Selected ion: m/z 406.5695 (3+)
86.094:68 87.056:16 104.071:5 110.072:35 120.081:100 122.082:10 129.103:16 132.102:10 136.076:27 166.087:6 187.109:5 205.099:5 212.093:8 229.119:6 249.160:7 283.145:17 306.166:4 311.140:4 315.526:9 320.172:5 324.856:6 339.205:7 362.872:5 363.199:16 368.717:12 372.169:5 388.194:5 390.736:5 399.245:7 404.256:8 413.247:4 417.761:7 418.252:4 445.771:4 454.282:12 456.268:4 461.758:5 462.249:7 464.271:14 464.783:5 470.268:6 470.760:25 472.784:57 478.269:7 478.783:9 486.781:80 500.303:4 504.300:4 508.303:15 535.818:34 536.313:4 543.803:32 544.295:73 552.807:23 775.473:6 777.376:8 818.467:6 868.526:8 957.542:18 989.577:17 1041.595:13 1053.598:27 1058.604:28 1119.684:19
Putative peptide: FYIRRVHNL (prob. 99%)
Chemical formula: C57H88N18O12
Monoisotopic mass: 1216.6829 Da
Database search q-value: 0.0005
Taxon: Homo sapiens
Observed mass: 1216.687 Da
Order not shown by the fragments: I3-R5
Fragment matches: 132.102 = y_1+, 454.282 = y_7++, 535.818 = y_8++, 311.140 = b_2+, 368.717 = b_5++, 418.252 = b_6++, 486.781 = b_7++, 543.803 = b_8++, 229.119 = y_2-NH3+, 445.771 = y_7-NH3++, 1053.598 = y_8-NH3+, 818.467 = b_6-NH3+, 478.269 = b_7-NH3++, 283.145 = a_2+, 87.056 = Imm-N, 110.072 = Imm-H, 120.081 = Imm-F, 136.076 = Imm-Y

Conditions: This one is from Homo sapiens. Protease digestion: not performed. Acquisition instrument: orbitrap.